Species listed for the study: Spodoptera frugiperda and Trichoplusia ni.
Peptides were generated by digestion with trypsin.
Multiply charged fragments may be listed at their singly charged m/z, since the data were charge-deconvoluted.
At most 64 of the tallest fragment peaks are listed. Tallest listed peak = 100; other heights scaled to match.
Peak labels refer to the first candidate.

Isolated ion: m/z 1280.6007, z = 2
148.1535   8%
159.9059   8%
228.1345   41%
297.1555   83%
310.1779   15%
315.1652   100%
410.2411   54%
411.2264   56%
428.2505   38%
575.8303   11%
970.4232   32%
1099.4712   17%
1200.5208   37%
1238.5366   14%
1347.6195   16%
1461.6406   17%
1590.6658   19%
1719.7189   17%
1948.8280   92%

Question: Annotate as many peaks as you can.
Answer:
310.1779	y2
411.2264	y3
970.4232	y8
1099.4712	y9
1200.5208	y10
1347.6195	y11
1461.6406	y12
1590.6658	y13
1948.8280	y16
228.1345	b2
315.1652	b3
428.2505	b4
297.1555	b3-H2O
410.2411	b4-H2O

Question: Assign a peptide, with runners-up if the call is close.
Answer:
- INSIIATEQENFTEDEDTVTYK (confidence 0.99)

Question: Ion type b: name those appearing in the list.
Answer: b2, b3 and b4.

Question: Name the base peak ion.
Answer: The signal at m/z 315.1652 corresponds to b3, namely the first 3 residues (INS), charge 1+.

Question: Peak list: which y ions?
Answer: y2, y3, y8, y9, y10, y11, y12, y13 and y16.